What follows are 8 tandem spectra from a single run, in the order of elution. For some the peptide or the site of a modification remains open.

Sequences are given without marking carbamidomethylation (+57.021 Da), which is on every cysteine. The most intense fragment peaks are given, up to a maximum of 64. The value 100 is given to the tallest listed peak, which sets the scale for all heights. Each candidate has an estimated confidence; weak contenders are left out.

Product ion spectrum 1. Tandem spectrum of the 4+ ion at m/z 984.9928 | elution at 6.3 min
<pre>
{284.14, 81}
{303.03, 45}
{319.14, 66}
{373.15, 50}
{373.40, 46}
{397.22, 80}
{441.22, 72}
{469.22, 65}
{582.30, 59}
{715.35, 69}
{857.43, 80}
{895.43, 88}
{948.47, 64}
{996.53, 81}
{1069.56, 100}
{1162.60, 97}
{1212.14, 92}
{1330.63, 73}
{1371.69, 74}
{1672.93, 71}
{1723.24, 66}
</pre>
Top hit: ANPWLGNFAAGNSSQVNAFNGFITKIGYKQFFGENK
Reliability: low
Fragment ions:
y_18^2+: 1069.56
a_4: 441.22
y_14: 1672.93
b_4: 469.22
b_5: 582.30

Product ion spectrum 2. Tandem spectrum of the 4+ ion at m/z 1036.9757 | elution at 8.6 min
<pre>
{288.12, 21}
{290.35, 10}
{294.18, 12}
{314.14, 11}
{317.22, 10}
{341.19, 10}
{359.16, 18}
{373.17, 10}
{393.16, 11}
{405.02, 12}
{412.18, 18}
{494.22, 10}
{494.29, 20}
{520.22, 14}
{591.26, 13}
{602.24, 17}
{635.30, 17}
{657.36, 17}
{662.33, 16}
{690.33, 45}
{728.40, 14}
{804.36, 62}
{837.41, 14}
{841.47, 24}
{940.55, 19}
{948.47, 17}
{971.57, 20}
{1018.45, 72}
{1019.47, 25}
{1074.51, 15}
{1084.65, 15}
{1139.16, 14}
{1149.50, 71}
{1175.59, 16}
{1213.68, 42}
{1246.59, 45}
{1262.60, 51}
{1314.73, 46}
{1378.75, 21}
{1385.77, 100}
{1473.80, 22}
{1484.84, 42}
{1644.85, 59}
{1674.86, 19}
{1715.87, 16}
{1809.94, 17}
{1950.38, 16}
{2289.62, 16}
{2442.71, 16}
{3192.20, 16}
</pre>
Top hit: YHDQFIVDMIQGGAGTSTNM(+15.99)NM(+15.99)NEVIANLALEYMGHK
Reliability: low
Fragment ions:
b_8: 1018.45
b_9: 1149.50
b_6: 804.36
b_10: 1262.60
y_8: 948.47
y_5: 635.30
y_10: 1175.59
QGGA internal: 314.14
y_3: 341.19

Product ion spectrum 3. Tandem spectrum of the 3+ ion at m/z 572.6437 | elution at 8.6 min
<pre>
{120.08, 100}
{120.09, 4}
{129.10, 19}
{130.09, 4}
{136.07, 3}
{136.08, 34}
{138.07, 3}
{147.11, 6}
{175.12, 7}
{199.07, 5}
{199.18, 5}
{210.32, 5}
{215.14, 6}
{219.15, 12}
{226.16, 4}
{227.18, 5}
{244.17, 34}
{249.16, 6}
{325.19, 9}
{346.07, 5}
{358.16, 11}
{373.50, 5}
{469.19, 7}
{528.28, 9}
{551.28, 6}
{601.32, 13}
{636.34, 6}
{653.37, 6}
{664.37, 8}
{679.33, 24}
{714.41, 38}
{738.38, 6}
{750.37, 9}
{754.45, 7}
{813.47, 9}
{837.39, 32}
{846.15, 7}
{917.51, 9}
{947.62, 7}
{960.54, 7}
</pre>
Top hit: EDELLGVFVLEDLPK
Reliability: fairly high
Modified residues: none | Calculated mass: 1714.9029 Da | Precursor mass error: +3.7 ppm
Fragment ions:
imm(F): 120.08
y_2: 244.17
y_1-18: 129.10
y_5: 601.32
DEL internal: 358.16
y_7: 813.47
y_8: 960.54
y_1: 147.11
LL-28 internal: 199.18
LL internal: 227.18
y_2-18: 226.16
y_1-17: 130.09

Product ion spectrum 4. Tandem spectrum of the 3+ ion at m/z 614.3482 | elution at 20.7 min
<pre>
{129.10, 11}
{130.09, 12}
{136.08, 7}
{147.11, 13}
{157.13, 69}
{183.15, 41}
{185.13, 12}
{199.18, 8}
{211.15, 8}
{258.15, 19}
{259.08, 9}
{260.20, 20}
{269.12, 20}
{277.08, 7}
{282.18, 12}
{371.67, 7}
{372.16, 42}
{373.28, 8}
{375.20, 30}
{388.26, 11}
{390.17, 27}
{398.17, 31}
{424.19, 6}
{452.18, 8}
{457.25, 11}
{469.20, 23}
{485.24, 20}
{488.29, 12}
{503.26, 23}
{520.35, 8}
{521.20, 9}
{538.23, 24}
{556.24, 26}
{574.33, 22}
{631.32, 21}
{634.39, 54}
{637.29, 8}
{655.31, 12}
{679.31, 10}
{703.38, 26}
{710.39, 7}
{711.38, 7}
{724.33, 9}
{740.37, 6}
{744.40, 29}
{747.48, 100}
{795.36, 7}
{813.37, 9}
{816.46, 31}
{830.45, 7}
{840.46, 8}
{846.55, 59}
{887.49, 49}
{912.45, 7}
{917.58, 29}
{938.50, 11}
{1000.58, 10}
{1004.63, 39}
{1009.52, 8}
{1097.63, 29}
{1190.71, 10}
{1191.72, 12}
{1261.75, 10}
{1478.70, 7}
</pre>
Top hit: EM(+15.99)LLQIPIALEWLQK
Reliability: high
Modified residues: oxidation on M2 | Calculated mass: 1840.0168 Da | Precursor mass error: +3.2 ppm | Species: Helicobacter pylori
Fragment ions:
y_7: 887.49
b_3-18: 372.16
y_6: 816.46
b_6: 744.40
y_9: 1097.63
b_3: 390.17
y_5: 703.38
b_4: 503.26
y_4: 574.33
b_5: 631.32
b_4-18: 485.24
y_2-17: 258.15
y_1: 147.11
y_1-17: 130.09
y_1-18: 129.10
y_3: 388.26
y_8: 1000.58
b_2-18: 259.08
b_2: 277.08
PIALEW internal: 710.39
Apparently also in the isolation window: AIPGNEASVSAVLNFLIK/3 at m/z 615.02, with b_2 185.13, y_2 260.20, b_3 282.18, y_3 373.28, y_4 520.35, y_5 634.39, y_6 747.48, y_7 846.55, y_8 917.58, y_12 1261.75

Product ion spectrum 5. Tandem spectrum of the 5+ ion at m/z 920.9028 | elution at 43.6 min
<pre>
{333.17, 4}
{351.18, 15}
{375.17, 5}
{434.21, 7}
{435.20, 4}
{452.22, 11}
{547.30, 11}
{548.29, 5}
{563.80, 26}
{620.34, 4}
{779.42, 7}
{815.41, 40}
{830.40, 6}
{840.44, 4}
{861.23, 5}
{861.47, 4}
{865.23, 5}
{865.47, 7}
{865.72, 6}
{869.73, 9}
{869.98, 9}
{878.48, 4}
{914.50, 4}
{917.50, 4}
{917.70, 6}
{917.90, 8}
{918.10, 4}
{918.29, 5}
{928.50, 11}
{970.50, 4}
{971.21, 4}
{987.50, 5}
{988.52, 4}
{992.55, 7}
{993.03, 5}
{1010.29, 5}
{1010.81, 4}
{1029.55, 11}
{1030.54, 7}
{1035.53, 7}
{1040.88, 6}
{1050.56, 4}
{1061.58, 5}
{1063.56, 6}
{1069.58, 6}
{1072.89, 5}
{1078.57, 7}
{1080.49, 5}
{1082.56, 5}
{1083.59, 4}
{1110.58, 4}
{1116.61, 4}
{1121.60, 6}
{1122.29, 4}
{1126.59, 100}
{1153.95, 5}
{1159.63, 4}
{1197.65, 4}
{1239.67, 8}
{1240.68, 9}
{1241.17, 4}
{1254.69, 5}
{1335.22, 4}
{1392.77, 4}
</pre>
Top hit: VNHTIFQFLVNVGIRTNIFEHHGIEFGIKIPTLPNYFFK
Reliability: fairly high
Modified residues: none | Calculated mass: 4599.4583 Da | Precursor mass error: +4.2 ppm
Fragment ions:
y_9: 1126.59
y_6: 815.41
y_9^2+: 563.80
b_3: 351.18
y_7: 928.50
b_4: 452.22
y_8: 1029.55
b_5-18: 547.30
b_15^2+: 869.98
b_21^2+: 1240.68
y_10: 1239.67
precursor-17^5+ 2nd isotope: 917.90
b_28^3+: 1078.57
b_4-18: 434.21
y_17^2+: 992.55
b_27^3+: 1040.88
y_27^3+: 1063.56
precursor-17^5+ isotope: 917.70
b_8: 987.50
PNY internal: 375.17
precursor-17^5+: 917.50
precursor-17^5+ 3rd isotope: 918.10
b_7: 840.44
b_15-17^2+: 861.47
y_10^2+: 620.34
b_3-18: 333.17
b_4-17: 435.20

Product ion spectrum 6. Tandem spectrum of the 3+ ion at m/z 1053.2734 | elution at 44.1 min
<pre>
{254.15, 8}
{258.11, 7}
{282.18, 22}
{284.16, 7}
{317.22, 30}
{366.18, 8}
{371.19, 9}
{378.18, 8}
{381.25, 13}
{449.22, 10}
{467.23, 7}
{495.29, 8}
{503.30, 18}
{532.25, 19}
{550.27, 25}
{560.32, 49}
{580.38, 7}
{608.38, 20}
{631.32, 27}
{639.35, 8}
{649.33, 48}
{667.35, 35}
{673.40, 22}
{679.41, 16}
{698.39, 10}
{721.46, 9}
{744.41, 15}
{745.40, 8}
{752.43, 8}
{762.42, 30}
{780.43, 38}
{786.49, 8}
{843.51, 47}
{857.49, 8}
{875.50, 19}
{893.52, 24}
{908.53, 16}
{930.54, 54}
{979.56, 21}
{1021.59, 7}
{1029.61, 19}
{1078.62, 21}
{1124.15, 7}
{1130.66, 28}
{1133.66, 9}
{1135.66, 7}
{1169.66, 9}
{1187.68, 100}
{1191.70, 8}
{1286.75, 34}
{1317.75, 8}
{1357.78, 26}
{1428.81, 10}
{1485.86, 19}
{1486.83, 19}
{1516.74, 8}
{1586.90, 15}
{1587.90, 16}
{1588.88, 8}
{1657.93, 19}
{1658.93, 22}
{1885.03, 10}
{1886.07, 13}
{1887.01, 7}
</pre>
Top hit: AFFTTVIIPAIVGGIATGAAVGTVSGLLGWGLK
Reliability: high
Modified residues: none | Calculated mass: 3156.7951 Da | Precursor mass error: +1.0 ppm | Species: Helicobacter pylori
Fragment ions:
y_12: 1187.68
y_9: 930.54
y_5: 560.32
b_6-18: 649.33
y_8: 843.51
b_7: 780.43
b_6: 667.35
y_13: 1286.75
b_7-18: 762.42
y_3: 317.22
y_11: 1130.66
y_14: 1357.78
b_5-18: 550.27
b_8: 893.52
y_6: 673.40
IPA internal: 282.18
y_18 isotope: 1658.93
b_8-18: 875.50
y_18: 1657.93
y_16: 1485.86
y_10: 1029.61
y_4: 503.30
y_17 isotope: 1587.90
y_17: 1586.90
PAIV internal: 381.25
b_4-18: 449.22
y_21: 1885.03
y_15: 1428.81
y_12-18: 1169.66
a_7: 752.43
PAIVGG internal: 495.29
y_7: 786.49
b_3: 366.18
a_6: 639.35
b_4: 467.23
y_25-18^2+: 1124.15

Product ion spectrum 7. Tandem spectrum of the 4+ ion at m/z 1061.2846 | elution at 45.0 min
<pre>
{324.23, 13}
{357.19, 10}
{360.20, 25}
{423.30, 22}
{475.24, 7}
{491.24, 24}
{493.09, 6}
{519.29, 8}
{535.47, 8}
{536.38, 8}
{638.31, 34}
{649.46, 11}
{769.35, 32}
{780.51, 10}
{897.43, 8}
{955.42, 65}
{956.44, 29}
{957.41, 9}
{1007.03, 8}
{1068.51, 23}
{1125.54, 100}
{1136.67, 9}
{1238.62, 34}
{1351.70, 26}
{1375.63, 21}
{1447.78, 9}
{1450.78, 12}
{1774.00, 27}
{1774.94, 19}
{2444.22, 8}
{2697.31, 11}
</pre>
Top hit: KINYSGFSESNFFTDMLGWLMPILVILGLWMFMANR
Reliability: fairly high
Modified residues: none | Calculated mass: 4241.1015 Da | Precursor mass error: +1.8 ppm | Species: Helicobacter pylori
Fragment ions:
y_9: 1125.54
y_7: 955.42
y_10: 1238.62
y_5: 638.31
y_6: 769.35
y_15: 1774.00
y_11: 1351.70
y_3: 360.20
y_4: 491.24
y_8: 1068.51
PILV internal: 423.30
PIL internal: 324.23
y_12: 1450.78
PILVIL internal: 649.46
LGW internal: 357.19
b_4: 519.29
PILVI internal: 536.38

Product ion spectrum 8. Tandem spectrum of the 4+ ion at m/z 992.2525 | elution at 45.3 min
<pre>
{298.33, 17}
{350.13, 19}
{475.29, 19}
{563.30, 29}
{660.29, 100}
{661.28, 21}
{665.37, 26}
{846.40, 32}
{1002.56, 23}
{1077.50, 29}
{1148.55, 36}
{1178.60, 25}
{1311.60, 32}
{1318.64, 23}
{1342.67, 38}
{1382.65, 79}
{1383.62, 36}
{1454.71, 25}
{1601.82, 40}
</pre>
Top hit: (+42.01)-MDLESVRGFAYAFFTILFTLFLYAYIFSMYRK
Reliability: low
Fragment ions:
b_12: 1382.65
y_12: 1601.82
b_10: 1148.55
b_11: 1311.60
b_9: 1077.50
y_9: 1178.60
FTIL internal: 475.29

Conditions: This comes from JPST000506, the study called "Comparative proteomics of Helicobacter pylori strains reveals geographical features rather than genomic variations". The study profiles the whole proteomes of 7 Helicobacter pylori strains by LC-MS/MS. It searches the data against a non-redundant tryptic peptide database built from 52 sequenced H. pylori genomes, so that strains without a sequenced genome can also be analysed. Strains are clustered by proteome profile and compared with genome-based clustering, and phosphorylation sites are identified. The sample: organism: Helicobacter pylori. Digest: trypsin.